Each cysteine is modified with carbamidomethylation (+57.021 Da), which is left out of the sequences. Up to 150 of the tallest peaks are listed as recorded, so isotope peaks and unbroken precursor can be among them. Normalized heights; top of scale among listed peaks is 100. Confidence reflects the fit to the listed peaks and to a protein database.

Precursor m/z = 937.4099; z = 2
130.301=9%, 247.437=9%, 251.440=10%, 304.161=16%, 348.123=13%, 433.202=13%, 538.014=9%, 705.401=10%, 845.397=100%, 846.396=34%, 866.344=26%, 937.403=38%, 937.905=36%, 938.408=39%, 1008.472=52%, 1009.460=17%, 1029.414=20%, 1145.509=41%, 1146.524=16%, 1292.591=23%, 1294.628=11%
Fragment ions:
845.397,y7
1008.472,y8
1145.509,y9
938.408,p^2+ 2nd isotope
937.403,p^2+
937.905,p^2+ isotope
846.396,y7 isotope
866.344,b7
1292.591,y10
1029.414,b8
304.161,y2
433.202,y3
348.123,b3
Top candidate: MSEYAFHYPLSDEER 0.99
Mods: none
Elemental formula: C83H116N20O28S
Calculated monoisotopic mass: 1872.7989 Da
Backbone bonds with an ion: 7 of 14
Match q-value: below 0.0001
Protein's organism: Bacillus atrophaeus
Neutral mass: 1872.805 Da

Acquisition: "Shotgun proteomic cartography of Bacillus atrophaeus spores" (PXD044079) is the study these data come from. The origin of the sample is Bacillus atrophaeus ATCC 9372. Experimental condition: strain: ATCC 9372; material: spores; extract: SDS-PAGE single band, trypsin digest. The enzyme used for digestion was trypsin. Mass spectrometer used: Q Exactive HF.